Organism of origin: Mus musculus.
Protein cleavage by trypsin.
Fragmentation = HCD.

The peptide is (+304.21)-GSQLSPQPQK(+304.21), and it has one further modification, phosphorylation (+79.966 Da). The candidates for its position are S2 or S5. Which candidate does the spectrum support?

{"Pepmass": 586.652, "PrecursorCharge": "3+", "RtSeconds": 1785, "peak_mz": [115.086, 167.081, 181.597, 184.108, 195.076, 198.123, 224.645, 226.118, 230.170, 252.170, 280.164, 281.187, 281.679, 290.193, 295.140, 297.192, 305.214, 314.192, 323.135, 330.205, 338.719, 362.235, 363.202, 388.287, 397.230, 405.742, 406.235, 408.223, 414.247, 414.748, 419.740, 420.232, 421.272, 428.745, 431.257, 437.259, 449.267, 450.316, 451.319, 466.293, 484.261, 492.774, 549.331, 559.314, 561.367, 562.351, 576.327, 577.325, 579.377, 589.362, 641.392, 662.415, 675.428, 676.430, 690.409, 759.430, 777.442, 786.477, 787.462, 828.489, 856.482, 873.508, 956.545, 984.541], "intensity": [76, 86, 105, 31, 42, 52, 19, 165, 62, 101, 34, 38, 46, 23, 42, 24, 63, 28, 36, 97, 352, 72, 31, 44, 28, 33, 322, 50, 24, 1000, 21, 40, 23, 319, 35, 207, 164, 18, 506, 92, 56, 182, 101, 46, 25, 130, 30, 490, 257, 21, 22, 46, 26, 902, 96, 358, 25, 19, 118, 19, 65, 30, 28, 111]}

S5 carries the modification: (+304.21)-GSQLS(+79.97)PQPQK(+304.21). b2 at 449.267, b3 at 577.325 and b4 at 690.409 will fit S5 but will not fit S2.

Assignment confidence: near certain
Matched peaks: int PQ-CO at 198.12; int PQ at 226.12; y2-NH3++ at 281.68; y2++ at 290.19; cleaved tag at 305.21; y3-NH3++ at 330.21; y3++ at 338.72; b1 at 362.24; a2 at 421.27; b2-H2O at 431.26; b2 at 449.27; y1 at 451.32; a3 at 549.33; b3-H2O at 559.31; y2-H2O at 561.37; y2-NH3 at 562.35; b3 at 577.33; y2 at 579.38; a4 at 662.42; y3 at 676.43; b4 at 690.41; b5-H3PO4 at 759.43; y4-H2O at 786.48; y4-NH3 at 787.46; b6-H3PO4 at 856.48; b7-H3PO4 at 984.54